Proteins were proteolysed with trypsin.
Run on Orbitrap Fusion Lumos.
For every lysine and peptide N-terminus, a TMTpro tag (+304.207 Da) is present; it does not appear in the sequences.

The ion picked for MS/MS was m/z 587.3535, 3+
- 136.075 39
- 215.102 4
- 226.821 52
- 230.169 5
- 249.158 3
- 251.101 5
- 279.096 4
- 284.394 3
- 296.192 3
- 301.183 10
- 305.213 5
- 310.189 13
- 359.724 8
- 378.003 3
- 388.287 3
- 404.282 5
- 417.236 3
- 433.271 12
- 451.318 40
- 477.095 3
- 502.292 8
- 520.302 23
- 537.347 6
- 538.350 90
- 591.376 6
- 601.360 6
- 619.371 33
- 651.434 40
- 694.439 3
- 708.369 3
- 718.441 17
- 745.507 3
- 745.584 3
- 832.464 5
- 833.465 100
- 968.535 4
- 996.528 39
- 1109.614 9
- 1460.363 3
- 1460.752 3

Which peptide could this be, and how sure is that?
QSVVDYLISK
Confidence: 0.99

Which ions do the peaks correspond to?
imm. Y 136.075
int(VD) 215.102
int(DY-CO) 251.101
int(DY) 279.096
intact tag 305.213
b1+ 433.271
y1+ 451.318
b2-H2O+ 502.292
b2+ 520.302
y2+ 538.350
a3+ 591.376
b3-H2O+ 601.360
b3+ 619.371
y3+ 651.434
b4+ 718.441
b5+ 833.465
a6+ 968.535
b6+ 996.528
b7+ 1109.614